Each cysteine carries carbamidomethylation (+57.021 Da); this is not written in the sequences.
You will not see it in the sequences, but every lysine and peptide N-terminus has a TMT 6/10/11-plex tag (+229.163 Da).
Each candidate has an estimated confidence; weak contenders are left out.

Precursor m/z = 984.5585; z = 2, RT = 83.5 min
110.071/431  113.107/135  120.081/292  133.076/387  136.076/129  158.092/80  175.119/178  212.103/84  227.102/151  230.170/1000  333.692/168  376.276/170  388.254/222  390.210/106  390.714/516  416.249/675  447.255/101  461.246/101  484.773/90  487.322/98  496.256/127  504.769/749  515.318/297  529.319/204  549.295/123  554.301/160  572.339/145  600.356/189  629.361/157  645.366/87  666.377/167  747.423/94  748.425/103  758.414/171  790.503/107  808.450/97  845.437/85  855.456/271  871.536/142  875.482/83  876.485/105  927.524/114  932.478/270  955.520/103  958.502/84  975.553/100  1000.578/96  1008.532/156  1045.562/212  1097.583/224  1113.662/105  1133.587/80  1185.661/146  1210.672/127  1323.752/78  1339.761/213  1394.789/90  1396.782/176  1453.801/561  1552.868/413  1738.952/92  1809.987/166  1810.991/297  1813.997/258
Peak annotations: 175.119 = y1, 390.210 = y4, 461.246 = y5, 645.366 = y7, 871.536 = y9, 1000.578 = y10, 1113.662 = y11, 1339.761 = y13, 1396.782 = y14, 1453.801 = y15, 1552.868 = y16, 416.249 = b1, 515.318 = b2, 572.339 = b3, 629.361 = b4, 855.456 = b6, 1097.583 = b8, 1210.672 = b9, 1323.752 = b10, 1394.789 = b11, 158.092 = y1-NH3, 388.254 = a1, 487.322 = a2, 975.553 = precursor-H2O^2+, 212.103 = int. GGP, 230.170 = intact tag
Candidates, best first: {"WVGGPEIELIAIATGGR": 0.99}
Calculated monoisotopic mass: 1967.1043 Da; Share of listed intensity explained: 45%; Bonds covered: 13 of 16; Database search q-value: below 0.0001; Organism: Mus musculus; Observed mass: 1967.102 Da

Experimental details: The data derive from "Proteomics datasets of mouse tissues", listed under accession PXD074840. Organism of origin: Mus musculus. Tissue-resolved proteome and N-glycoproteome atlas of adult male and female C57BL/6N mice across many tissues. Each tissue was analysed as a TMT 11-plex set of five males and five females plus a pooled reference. The sample: strain: C57BL/6N; sex: male and female mixed in TMT set. The protein sample was treated with trypsin for digestion. Mass spectrometer: Orbitrap Exploris 240. Fragmentation method: HCD.